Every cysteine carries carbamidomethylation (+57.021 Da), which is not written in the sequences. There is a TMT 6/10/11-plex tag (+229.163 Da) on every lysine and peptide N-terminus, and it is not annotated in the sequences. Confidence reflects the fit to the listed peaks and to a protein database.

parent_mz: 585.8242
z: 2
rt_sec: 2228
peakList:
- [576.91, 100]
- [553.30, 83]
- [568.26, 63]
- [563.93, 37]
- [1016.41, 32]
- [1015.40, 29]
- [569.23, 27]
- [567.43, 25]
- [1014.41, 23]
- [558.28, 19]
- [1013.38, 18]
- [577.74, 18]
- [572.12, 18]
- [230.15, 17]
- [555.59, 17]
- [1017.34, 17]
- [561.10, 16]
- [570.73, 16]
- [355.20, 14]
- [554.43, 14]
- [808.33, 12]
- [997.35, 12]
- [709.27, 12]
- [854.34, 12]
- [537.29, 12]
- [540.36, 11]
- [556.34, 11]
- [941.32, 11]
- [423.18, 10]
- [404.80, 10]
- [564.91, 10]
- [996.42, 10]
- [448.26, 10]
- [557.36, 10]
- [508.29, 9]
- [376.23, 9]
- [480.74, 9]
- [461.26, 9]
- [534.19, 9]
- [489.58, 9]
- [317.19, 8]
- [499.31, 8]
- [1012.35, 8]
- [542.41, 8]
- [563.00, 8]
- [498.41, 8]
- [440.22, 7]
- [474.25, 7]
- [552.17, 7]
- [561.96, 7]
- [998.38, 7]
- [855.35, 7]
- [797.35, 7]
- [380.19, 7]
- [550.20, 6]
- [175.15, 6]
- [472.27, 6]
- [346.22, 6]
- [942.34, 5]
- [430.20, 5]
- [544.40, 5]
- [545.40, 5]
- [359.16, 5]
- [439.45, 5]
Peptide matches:
1. SGPTHVSTR, probability 99%
Mods: only the fixed ones
Theoretical neutral mass: 1169.6356 Da
Error: -1.5 ppm
Intensity explained: 21%
Bond coverage: 6 of 8
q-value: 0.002
Organism: Homo sapiens
Neutral mass: 1169.634 Da
Order not shown by the fragments: P3-T4, S7-T8
Peak assignments: 175.15 (y1), 317.19 (b1), 404.80 (b6++), 572.12 (b4), 576.91 (parent-H2O++), 709.27 (b5), 797.35 (y7), 808.33 (b6), 854.34 (y8), 855.35 (y8 13C), 996.42 (b8)

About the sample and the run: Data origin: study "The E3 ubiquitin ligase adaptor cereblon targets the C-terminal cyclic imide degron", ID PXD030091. The study's record names Homo sapiens and Bos taurus. Sample details: strain: MM.1S; material: cells. Digestion: trypsin. Data were collected with CID fragmentation on Orbitrap Fusion Lumos. MS2 resolution: low (0.5 m/z tolerance).